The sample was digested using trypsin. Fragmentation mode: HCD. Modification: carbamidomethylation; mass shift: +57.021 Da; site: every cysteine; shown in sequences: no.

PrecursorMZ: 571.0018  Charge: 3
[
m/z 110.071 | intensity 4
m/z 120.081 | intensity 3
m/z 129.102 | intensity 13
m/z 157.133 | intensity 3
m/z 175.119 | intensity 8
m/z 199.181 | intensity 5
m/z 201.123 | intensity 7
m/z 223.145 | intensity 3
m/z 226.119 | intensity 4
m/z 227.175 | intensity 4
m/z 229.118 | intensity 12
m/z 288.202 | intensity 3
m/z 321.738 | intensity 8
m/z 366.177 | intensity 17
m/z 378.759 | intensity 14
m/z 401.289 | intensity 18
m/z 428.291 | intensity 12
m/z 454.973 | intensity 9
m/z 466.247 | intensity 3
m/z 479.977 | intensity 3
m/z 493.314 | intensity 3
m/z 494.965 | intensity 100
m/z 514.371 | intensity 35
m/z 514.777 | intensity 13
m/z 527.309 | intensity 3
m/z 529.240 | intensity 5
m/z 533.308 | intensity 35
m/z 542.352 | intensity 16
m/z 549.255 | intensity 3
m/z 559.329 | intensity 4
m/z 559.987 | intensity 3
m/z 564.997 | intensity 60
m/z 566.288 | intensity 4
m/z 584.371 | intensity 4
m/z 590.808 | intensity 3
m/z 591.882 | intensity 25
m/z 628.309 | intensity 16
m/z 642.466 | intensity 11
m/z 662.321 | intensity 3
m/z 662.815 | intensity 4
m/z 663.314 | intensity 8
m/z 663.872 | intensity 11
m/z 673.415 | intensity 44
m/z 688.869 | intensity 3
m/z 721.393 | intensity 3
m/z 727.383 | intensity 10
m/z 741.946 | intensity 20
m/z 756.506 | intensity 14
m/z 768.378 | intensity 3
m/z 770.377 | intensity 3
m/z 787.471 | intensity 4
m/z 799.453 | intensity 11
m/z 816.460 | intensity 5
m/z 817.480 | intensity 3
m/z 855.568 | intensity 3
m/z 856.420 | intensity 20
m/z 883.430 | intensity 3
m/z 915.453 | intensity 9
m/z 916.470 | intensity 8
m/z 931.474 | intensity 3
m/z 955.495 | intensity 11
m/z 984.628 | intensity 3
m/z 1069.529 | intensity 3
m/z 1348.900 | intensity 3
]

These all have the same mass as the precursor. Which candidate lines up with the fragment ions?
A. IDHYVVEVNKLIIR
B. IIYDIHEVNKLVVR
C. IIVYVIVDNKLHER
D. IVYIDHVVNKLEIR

Chosen: A (IDHYVVEVNKLIIR).

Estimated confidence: 99%
Matched peaks: imm(H) at 110.07 | y1 at 175.12 | internal LI-CO at 199.18 | a2 at 201.12 | internal LI at 227.18 | b2 at 229.12 | y2 at 288.20 | y5++ at 321.74 | b3 at 366.18 | y6++ at 378.76 | y3 at 401.29 | y7++ at 428.29 | y12+++ at 494.97 | y4 at 514.37 | b4 at 529.24 | y13+++ at 533.31 | y9++ at 542.35 | parent-H2O+++ at 565.00 | b10-NH3++ at 590.81 | y10++ at 591.88 | b5 at 628.31 | y5 at 642.47 | y11++ at 673.42 | b6 at 727.38 | y12++ at 741.95 | y6 at 756.51 | y13++ at 799.45 | y7 at 855.57 | b7 at 856.42 | b8 at 955.50 | y8 at 984.63 | b9 at 1069.53